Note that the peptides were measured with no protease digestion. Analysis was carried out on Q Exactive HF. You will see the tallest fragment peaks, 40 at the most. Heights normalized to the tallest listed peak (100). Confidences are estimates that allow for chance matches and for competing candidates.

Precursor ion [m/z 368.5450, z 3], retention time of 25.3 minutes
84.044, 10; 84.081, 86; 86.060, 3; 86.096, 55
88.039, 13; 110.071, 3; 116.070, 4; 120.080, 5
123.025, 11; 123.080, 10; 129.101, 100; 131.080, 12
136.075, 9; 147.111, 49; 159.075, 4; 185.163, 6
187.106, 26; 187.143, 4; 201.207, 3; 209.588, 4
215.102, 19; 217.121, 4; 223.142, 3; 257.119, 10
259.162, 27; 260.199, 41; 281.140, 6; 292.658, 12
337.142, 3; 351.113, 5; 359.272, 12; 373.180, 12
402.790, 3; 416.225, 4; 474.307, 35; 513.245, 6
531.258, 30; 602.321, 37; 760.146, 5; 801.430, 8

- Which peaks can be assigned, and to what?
  * 147.111 = y1
* 260.199 = y2
* 359.272 = y3
* 474.307 = y4
* 159.075 = b2
* 416.225 = b4
* 531.258 = b5
* 373.180 = b7^2
* 513.245 = b5-18
* 257.119 = b5-18^2
* 131.080 = a2
* 84.044 = imm(E-18)
* 84.081 = imm(K-17)
* 86.096 = imm(L/I)
* 88.039 = imm(D)

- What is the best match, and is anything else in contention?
  #1 GTKEDVDVLK [0.99]

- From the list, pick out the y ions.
  y1, y2, y3 and y4.

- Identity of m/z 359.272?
  m/z 359.272 = y3; the last 3 residues (VLK), charge 1+.

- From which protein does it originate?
  Replication termination factor 2 (RTF2, Q9BY42), residues 174 to 183.

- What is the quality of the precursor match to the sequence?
  The error is +23.7 ppm, given a calculated m/z of 368.5363.